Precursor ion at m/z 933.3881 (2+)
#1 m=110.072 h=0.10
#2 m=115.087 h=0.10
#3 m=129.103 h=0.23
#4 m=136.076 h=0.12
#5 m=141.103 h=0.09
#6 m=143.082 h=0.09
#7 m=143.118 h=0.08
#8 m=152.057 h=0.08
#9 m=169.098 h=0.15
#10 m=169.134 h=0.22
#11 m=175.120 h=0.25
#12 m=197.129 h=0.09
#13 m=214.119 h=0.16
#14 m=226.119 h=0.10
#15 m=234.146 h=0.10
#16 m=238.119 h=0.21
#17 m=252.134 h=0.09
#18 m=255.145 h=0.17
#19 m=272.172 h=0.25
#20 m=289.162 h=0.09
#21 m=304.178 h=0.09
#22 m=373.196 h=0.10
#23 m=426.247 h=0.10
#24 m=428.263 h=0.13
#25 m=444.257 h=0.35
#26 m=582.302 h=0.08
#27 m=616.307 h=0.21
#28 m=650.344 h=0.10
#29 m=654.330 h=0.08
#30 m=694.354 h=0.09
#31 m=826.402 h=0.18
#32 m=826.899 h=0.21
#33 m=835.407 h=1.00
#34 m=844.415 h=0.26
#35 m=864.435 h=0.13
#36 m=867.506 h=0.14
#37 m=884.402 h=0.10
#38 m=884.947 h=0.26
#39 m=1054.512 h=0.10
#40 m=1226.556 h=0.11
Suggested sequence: RFS(ph)NLGGGVS(ph)DGDATPR, 90%
Chemical formula: C70H114N24O32P2
Theoretical neutral mass: 1864.7506 Da
Bonds covered: 5 of 16
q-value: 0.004
From protein: Phospholipase D1 (NCU03955, Q7RZB3)
Position in protein: 335-351
Taxon: Neurospora crassa
Residues whose order the peaks leave open: R1-F2, S3-D11, G12-D13, A14-T15
Fragment assignments: 175.12 y1 | 214.12 int GGV | 255.15 y2-NH3 | 272.17 y2 | 304.18 b2 | 373.20 b3-H3PO4 | 426.25 y4-H2O | 444.26 y4 | 616.31 y6 | 884.40 p-H3PO4^2

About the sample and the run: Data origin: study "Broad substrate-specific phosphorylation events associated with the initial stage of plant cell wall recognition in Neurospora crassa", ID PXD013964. Species sampled: Neurospora crassa. Sample conditions: strain: FGSC 2489; genotype: wild type; medium: Vogel's salts, pre-grown on 2% sucrose; treatment: cellobiose; dose: 0.5%; time: 2 minute; extract: IMAC phosphopeptide enrichment. Digestion: trypsin. These spectra were measured on Q Exactive.